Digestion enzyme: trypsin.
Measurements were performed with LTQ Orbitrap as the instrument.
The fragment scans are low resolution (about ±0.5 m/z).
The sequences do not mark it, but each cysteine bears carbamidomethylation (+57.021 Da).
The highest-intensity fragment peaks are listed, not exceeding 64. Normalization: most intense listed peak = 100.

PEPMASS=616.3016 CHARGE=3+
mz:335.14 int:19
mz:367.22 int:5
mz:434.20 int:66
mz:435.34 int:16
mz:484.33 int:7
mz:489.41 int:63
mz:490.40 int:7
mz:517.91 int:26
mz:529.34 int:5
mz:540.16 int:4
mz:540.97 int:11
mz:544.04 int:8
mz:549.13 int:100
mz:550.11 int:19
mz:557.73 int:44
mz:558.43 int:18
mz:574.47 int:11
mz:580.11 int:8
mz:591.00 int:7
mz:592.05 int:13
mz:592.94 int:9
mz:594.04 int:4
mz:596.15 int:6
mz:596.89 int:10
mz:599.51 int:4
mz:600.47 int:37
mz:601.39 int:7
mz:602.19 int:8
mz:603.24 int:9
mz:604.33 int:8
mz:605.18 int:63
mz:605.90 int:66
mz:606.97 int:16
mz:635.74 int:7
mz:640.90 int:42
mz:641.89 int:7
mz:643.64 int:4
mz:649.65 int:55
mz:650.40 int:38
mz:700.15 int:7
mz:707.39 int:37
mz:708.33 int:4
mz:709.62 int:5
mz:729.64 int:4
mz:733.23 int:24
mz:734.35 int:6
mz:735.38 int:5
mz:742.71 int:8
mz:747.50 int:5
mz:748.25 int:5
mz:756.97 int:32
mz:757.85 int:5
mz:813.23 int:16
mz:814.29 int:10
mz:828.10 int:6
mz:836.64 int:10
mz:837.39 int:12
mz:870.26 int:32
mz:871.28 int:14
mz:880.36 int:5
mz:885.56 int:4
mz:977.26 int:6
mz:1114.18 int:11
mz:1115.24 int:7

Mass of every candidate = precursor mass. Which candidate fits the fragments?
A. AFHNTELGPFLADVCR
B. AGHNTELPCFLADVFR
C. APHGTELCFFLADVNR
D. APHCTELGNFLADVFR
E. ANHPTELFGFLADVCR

Choice A, AFHNTELGPFLADVCR.

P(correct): 99%
Labelled peaks:
- y2, 335.14
- y6++, 367.22
- y3, 434.20
- y3 13C, 435.34
- b9++, 484.33
- y8++, 489.41
- y9++, 517.91
- y4, 549.13
- y4 13C, 550.11
- b10++, 557.73
- y10++, 574.47
- y5-H2O, 602.19
- y5-NH3, 603.24
- b11-H2O++, 605.18
- b12-H2O++, 640.90
- b12++, 649.65
- b6, 700.15
- b13++, 707.39
- y6, 733.23
- y6 13C, 734.35
- b14++, 756.97
- b7, 813.23
- b7 13C, 814.29
- b15++, 837.39
- b8, 870.26
- b8 13C, 871.28
- y7, 880.36
- y8, 977.26